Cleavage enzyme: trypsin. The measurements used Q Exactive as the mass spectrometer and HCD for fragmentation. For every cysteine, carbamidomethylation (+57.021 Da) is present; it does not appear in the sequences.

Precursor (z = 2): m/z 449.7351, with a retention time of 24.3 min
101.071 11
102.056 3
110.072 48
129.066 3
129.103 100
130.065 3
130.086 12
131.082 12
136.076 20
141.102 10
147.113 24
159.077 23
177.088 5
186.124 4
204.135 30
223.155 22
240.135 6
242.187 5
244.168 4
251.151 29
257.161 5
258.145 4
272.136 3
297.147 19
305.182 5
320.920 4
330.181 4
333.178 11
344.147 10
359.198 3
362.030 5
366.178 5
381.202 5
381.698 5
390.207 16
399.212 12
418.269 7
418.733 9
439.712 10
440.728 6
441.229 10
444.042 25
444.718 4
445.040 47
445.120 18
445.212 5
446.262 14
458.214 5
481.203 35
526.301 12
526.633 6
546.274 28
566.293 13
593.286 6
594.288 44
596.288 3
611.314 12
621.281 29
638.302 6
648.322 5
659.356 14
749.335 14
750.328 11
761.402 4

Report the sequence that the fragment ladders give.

The neutral mass calculated from the precursor m/z 449.7351 and charge 2+ is 897.456 Da.

y-ion ladder, read starting at the C-terminus, from H2O plus a proton (19.018):
y2 177.088: +158.070 = a gap consistent with A + S, or G + T
y3 305.182: +128.094 = K
y4 418.269: +113.087 = L/I
y6 648.322: +230.053 = a mass that would fit D + D
y7 761.402: +113.080 = L/I
What remains between the final y ion and the whole peptide (MH+)? 137.06 = H

Start at 1.007 (a proton) and follow the b series from the N-terminus:
b2 251.151: +250.144 = a gap consistent with H + L/I
b3 366.178: +115.027 = D
b4 481.203: +115.025 = D
b5 594.288: +113.085 = L/I
(MH+ - H2O) less the final b ion: 286.16 = a stretch that the mass alone does not identify

From these steps alone: HLDDLK{158.070}. Leu and Ile weigh the same, so both are written L.

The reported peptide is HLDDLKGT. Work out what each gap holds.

GT accounts for the 158.070 gap (calc. 158.069).
Its calculated mass is 897.456 Da, and the precursor gives 897.456.

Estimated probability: 99%
Peak assignments:
102.056: y1-H2O
110.072: imm H
159.077: y2-H2O
177.088: y2
223.155: a2
251.151: b2
258.145: y5-H2O(2+)
305.182: y3
344.147: int LDD
366.178: b3
381.202: y7(2+)
381.698: b7-NH3(2+)
390.207: b7(2+)
418.269: y4
440.728: p-H2O(2+)
441.229: p-NH3(2+)
481.203: b4
566.293: a5
594.288: b5
648.322: y6
761.402: y7